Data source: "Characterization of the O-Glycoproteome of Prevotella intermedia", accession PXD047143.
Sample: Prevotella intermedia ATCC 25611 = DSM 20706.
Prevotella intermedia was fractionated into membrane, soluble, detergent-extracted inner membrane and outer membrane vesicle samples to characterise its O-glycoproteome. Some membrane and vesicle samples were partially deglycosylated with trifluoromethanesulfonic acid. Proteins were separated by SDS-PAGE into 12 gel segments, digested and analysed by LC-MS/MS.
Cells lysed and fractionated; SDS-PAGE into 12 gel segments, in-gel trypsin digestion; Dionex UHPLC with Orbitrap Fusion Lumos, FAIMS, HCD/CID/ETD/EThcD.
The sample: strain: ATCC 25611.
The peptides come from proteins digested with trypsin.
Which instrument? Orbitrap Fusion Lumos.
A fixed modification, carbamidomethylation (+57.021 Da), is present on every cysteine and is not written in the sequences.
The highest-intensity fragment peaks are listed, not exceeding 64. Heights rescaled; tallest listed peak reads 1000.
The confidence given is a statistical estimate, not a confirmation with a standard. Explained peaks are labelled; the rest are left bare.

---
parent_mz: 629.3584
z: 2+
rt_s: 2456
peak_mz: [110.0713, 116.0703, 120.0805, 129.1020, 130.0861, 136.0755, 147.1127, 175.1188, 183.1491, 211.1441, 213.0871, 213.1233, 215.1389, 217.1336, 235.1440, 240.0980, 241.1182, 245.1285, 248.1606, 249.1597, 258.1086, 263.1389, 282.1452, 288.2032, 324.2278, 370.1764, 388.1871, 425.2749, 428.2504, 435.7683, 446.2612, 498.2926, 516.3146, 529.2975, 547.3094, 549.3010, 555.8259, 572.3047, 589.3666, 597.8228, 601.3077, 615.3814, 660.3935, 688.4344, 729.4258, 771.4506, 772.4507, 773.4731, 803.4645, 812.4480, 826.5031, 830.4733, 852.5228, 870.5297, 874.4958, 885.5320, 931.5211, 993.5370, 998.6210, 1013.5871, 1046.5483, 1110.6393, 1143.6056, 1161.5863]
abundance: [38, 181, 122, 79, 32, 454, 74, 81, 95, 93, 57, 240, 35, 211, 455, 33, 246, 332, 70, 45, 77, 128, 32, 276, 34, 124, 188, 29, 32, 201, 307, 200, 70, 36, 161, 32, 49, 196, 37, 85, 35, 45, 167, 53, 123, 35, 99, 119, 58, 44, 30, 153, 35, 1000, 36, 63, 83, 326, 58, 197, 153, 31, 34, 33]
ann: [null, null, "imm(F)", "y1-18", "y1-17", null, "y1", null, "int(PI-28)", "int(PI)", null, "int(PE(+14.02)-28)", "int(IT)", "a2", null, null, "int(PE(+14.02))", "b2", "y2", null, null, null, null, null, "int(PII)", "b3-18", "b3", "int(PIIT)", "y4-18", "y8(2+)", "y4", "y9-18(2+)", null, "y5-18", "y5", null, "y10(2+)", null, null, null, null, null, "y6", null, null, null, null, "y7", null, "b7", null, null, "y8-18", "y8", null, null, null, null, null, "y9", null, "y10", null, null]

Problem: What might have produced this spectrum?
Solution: {"FPE(+14.02)PIITPTTK": "probable, 90%"}

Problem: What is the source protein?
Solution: Phosphoribosylaminoimidazole-succinocarboxamide synthase (purC, A0A2M8TSY7), residues 135 to 145.

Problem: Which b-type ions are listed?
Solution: b2, b3 and b7.

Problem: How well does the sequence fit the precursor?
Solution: The m/z calculates to 629.3581, so the error is +0.5 ppm.